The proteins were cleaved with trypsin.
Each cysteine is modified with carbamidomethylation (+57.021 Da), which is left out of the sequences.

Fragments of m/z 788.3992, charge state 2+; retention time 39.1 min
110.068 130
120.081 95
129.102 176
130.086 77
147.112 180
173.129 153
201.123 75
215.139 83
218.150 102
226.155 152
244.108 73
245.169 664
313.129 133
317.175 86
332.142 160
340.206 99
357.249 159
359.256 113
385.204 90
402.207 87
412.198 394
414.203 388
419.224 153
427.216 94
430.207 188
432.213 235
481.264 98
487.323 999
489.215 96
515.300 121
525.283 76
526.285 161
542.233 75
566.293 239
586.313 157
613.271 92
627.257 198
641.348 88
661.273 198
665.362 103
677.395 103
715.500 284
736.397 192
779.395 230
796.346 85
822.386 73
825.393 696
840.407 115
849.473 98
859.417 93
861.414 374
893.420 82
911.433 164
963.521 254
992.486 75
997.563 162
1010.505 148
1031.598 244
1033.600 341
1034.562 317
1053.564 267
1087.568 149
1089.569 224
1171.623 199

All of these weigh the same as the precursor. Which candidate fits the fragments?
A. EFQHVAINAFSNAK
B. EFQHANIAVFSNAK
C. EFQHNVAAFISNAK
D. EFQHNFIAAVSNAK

Answer: B

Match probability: 0.99
Ions assigned:
147.112,y1
218.150,y2
419.224,y4
566.293,y5
665.362,y6
736.397,y7
849.473,y8
963.521,y9
1034.562,y10
1171.623,y11
586.313,y11++
542.233,b4
613.271,b5
840.407,b7
911.433,b8
1010.505,b9
129.102,y1-H2O
130.086,y1-NH3
201.123,y2-NH3
822.386,b7-H2O
893.420,b8-H2O
992.486,b9-H2O
779.395,prec-H2O++
110.068,immonium H
120.081,immonium F